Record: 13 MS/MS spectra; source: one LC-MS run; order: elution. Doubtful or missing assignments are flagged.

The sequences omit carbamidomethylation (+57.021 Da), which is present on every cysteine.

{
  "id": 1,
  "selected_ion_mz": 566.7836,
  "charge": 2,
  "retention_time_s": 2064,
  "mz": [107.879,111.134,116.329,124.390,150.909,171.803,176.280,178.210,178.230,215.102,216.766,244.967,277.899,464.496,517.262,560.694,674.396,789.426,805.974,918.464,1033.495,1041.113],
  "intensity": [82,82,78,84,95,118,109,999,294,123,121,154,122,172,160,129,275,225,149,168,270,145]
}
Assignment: VDTQEK[GG]NGK
Conf.: moderate
Other possibilities: VDTQEKNGK[GG] (very low)
Source protein: SH2 domain-containing adapter protein E (SHE, Q5VZ18)
Peak labels for the first candidate: b2+ 215.10, y7+ 918.46, y8+ 1033.50

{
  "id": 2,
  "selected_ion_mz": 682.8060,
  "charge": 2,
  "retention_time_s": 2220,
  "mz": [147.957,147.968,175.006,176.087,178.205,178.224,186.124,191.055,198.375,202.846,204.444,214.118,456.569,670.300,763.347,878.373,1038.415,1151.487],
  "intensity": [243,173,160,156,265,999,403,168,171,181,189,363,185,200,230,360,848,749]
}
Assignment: NVICDK[GG]CEGR
Conf.: high
Modified residues: a diglycine remnant of ubiquitin on K6 | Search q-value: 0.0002 | Source protein: DnaJ homolog subfamily A member 1 (DNAJA1, P31689) | Stretches of unproven order: N1-V2, I3-C4, K6-R10
Peak labels: a2+ 186.12, b2+ 214.12, y5+ 763.35, y6+ 878.37, y8+ 1151.49

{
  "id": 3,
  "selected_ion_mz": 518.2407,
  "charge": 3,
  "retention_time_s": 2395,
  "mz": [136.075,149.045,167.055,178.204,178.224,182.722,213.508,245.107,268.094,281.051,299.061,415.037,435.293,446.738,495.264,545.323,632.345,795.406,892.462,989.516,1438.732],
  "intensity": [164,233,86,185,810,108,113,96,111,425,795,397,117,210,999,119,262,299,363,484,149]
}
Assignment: MDSTEPPYSQK[GG]R
Conf.: high
Modified residues: a diglycine remnant of ubiquitin on K11 | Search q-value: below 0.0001 | Stretches of unproven order: M1-E5, Q10-R12
Peak labels: Y immonium 136.08, y6++ 446.74, y7++ 495.26, y3+ 545.32, y4+ 632.35, y5+ 795.41, y6+ 892.46, y7+ 989.52

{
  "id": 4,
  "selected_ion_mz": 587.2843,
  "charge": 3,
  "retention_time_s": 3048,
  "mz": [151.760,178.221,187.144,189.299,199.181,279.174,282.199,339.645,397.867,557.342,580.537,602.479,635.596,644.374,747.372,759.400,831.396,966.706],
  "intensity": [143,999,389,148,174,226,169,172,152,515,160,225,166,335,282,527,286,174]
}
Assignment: NNESQWK[GG]DSPLATR
Conf.: low
Peak labels: y5++ 279.17, y5+ 557.34, y6+ 644.37, y7+ 759.40

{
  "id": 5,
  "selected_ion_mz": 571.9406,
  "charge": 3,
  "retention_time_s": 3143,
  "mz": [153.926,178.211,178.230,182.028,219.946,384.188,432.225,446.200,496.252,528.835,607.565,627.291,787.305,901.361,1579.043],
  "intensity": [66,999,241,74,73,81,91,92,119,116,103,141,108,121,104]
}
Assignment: IK[GG]ELSQGGCMSSFR
Conf.: low
Peak labels: y4+ 496.25, y5+ 627.29, y8+ 901.36

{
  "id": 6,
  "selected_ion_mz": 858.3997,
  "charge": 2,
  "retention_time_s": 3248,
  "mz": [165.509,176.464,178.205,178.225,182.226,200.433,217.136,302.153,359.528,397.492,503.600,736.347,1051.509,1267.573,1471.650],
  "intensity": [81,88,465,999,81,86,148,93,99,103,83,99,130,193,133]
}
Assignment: MIGFSETAK[GG]CQAMK
Conf.: moderate
Other possibilities: MIGFSETAKCQAMK[GG] (very low)
Source protein: Vesicle-fusing ATPase (NSF, P46459)
Peak labels for the first candidate: a2+ 217.14, b3+ 302.15, y12++ 736.35, y8+ 1051.51, y10+ 1267.57, y12+ 1471.65

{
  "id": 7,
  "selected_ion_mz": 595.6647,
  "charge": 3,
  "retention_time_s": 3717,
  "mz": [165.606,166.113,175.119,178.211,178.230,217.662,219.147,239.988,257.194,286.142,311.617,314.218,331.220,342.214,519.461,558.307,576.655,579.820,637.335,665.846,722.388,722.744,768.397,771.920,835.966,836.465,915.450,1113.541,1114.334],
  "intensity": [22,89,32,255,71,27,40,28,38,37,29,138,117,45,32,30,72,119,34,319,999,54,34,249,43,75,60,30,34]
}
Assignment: K[GG]VLGDLIFNQPDRR
Conf.: very high
Modified residues: a diglycine remnant of ubiquitin on K1 | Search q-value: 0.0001 | Source protein: Dephospho-CoA kinase domain-containing protein (DCAKD, Q8WVC6) | Stretches of unproven order: L6-D12
Peak labels: y2++ 166.11, y1+ 175.12, b3-H2O++ 219.15, LGD internal 286.14, a2+ 314.22, y2+ 331.22, b2+ 342.21, y9++ 579.82, y10++ 637.34, y11++ 665.85, y12++ 722.39, y13++ 771.92, y7-NH3+ 915.45

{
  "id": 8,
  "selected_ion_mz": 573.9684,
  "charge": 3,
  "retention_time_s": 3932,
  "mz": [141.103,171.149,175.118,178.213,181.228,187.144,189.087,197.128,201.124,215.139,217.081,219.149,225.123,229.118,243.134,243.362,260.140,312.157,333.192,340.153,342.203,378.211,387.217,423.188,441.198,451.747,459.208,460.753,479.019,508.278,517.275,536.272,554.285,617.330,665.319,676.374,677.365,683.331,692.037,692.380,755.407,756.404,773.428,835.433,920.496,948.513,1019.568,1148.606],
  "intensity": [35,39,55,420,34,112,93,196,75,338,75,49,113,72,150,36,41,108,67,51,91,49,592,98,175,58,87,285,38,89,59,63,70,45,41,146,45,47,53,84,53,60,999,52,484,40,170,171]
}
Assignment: ELDTIEVFPTK[GG]SAR
Conf.: very high
Modified residues: a diglycine remnant of ubiquitin on K11 | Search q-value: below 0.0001 | Source protein: Alpha/beta hydrolase domain-containing protein 17A (ABHD17A, Q96GS6) | Stretches of unproven order: E1-L2, D3-T4, T10-K11, S12-A13
Peak labels: y1+ 175.12, DT-CO internal 189.09, LD-CO internal 201.12, a2+ 215.14, DT internal 217.08, b2-H2O+ 225.12, LD internal 229.12, b2+ 243.13, y3+ 333.19, b3-H2O+ 340.15, IEV internal 342.20, y6-H2O++ 378.21, y6++ 387.22, b4-H2O+ 441.20, y7-H2O++ 451.75, b4+ 459.21, y7++ 460.75, b5-H2O+ 554.29, y5+ 676.37, b6-H2O+ 683.33, y6-NH3+ 756.40, y6+ 773.43, y7+ 920.50, y8+ 1019.57, y9+ 1148.61

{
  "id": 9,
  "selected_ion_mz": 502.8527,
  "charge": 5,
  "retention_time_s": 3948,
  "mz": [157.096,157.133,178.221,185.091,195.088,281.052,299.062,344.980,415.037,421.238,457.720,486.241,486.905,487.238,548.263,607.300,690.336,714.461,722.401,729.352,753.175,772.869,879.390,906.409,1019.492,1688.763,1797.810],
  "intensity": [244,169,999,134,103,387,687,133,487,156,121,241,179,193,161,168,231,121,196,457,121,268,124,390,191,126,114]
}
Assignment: GHTK[GG]LAFPSPFGHLSEGFSHSR
Conf.: high
Modified residues: a diglycine remnant of ubiquitin on K4 | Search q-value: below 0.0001 | Source protein: Sequestosome-1 (SQSTM1, Q13501) | Stretches of unproven order: G1-H2, T3-A6, F7-P8, P10-F11, G12-H13, S15-E16, G17-F18, S19-R22
Peak labels: b2+ 195.09, y4+ 486.24, y11++ 607.30, y6+ 690.34, b6+ 722.40, y13++ 729.35, y14++ 772.87, y8+ 906.41, y9+ 1019.49

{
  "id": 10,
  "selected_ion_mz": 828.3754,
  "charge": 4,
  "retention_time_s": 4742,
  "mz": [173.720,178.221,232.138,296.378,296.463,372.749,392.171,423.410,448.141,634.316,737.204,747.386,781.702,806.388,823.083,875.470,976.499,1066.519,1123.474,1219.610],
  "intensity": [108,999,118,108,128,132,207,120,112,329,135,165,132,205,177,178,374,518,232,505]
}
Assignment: KFSNPYSIEYSELDCEEGWTQLK[GG]CGR
Conf.: high
Modified residues: a diglycine remnant of ubiquitin on K23 | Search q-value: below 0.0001 | Source protein: Interferon-induced protein with tetratricopeptide repeats 3 (IFIT3, O14879) | Stretches of unproven order: K1-E9, Y10-E17, G18-W19, T20-Q21, G25-R26
Peak labels: y2+ 232.14, y3+ 392.17, y4+ 634.32, y5+ 747.39, b7-H2O+ 806.39, y7+ 976.50, b9+ 1066.52, y9+ 1219.61

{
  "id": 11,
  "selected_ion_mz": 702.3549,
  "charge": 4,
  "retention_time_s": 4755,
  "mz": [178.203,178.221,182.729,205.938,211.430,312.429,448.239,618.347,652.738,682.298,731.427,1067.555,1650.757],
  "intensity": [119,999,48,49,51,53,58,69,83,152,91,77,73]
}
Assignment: VVQSSK[GG]AFSHPSNWAGFMLIGSDVK
Conf.: low
Peak labels: y4+ 448.24, y6+ 618.35, y7+ 731.43

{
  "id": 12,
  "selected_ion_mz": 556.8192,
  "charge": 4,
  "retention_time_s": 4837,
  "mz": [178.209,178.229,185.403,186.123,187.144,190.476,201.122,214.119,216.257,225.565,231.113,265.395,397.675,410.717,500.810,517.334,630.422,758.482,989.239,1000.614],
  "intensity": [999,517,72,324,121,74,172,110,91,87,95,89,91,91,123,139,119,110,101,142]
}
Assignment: NVDILKDPETVK[GG]QLGSILK
Conf.: high
Modified residues: a diglycine remnant of ubiquitin on K12 | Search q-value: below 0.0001 | Source protein: Exportin-1 (XPO1, O14980) | Stretches of unproven order: N1-V2, D3-V11, G15-S16, I17-K19
Peak labels: a2+ 186.12, y3++ 187.14, b2+ 214.12, y8++ 500.81, y5+ 517.33, y6+ 630.42, y7+ 758.48, y8+ 1000.61

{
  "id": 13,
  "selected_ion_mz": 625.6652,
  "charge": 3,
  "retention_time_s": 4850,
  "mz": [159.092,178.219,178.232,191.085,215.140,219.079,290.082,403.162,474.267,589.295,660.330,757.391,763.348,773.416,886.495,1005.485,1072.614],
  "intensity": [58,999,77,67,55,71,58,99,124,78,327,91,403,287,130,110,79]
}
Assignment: SMLQK[GG]TWLLADEGLR
Conf.: high
Modified residues: a diglycine remnant of ubiquitin on K5 | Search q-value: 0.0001 | Source protein: RNA polymerase II-associated protein 1 (RPAP1, Q9BWH6) | Stretches of unproven order: S1-M2, L3-W7, E12-R15
Peak labels: W immonium 159.09, a2+ 191.09, b2+ 219.08, y4+ 474.27, y5+ 589.30, y6+ 660.33, y7+ 773.42, y8+ 886.50

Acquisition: Derived from Homo sapiens. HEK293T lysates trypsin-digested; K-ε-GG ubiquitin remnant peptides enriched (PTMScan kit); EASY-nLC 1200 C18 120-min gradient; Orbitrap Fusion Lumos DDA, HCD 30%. Sample conditions: strain: HEK293T; material: cells; genotype: mysterin RING finger and ATPase mutant (H4014N/K2426A/K2775A) overexpression; extract: K-ε-GG ubiquitin remnant peptide enrichment. The protease used was trypsin. Spectra were acquired by HCD fragmentation; the instrument was Orbitrap Fusion Lumos.